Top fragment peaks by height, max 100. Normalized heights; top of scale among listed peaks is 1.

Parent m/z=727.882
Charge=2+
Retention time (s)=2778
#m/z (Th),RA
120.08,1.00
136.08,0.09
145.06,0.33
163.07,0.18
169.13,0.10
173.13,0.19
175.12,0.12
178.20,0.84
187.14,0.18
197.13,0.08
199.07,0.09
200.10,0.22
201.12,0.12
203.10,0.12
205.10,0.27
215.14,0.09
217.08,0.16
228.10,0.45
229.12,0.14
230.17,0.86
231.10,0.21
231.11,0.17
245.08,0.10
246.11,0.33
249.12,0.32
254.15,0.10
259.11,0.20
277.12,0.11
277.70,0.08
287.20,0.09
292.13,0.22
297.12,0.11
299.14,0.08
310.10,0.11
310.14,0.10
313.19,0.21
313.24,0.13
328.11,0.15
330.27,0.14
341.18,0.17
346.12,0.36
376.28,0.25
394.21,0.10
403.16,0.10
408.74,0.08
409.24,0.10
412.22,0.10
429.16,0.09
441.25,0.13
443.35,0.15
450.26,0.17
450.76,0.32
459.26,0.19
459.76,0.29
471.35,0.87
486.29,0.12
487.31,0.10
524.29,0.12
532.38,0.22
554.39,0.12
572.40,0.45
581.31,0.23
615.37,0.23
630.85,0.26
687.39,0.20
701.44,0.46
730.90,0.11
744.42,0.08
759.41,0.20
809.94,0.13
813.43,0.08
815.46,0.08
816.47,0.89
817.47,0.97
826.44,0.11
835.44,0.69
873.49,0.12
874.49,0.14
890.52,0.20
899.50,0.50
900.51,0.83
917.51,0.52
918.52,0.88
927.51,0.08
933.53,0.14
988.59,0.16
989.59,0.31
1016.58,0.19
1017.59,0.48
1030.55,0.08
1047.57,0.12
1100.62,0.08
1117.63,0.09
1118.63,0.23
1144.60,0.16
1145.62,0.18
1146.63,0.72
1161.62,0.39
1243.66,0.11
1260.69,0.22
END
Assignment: K[TMT6plex]ITEDTVEFGS
Certainty: highly likely, 95%
Alternatives: n/a
Modified residues: a TMT 6/10/11-plex tag on K1
Intensity explained: 34%
Bonds covered: 8 of 10
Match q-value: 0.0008
From protein: ATP-binding cassette sub-family D member 3 (Abcd3, P55096)
Measured neutral mass: 1453.749 Da
Stretches of unproven order: K1-I2, G10-S11
Fragment matches:
163.07	y2
310.14	y3
471.35	b2
572.40	b3
701.44	b4
816.47	b5
408.74	b5(2+)
917.51	b6
459.26	b6(2+)
1016.58	b7
1145.62	b8
145.06	y2-18
292.13	y3-18
554.39	b3-18
899.50	b6-18
450.26	b6-18(2+)
330.27	a1
443.35	a2
988.59	a7
1117.63	a8
328.11	int. TED-18
346.12	int. TED
120.08	immonium F
230.17	cleaved tag

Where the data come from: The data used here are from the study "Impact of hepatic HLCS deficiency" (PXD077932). Sample organism: Mus musculus. The sample: run type: fraction series; material: liver; genotype: Hlcs floxed; time: 24 h fasted; tmt mix: eGFP-injected control and iCre-injected Hlcs liver knockout; fraction: 11. The peptides come from proteins digested with trypsin. Instrument used: Orbitrap Fusion Lumos. Fragmentation used: HCD.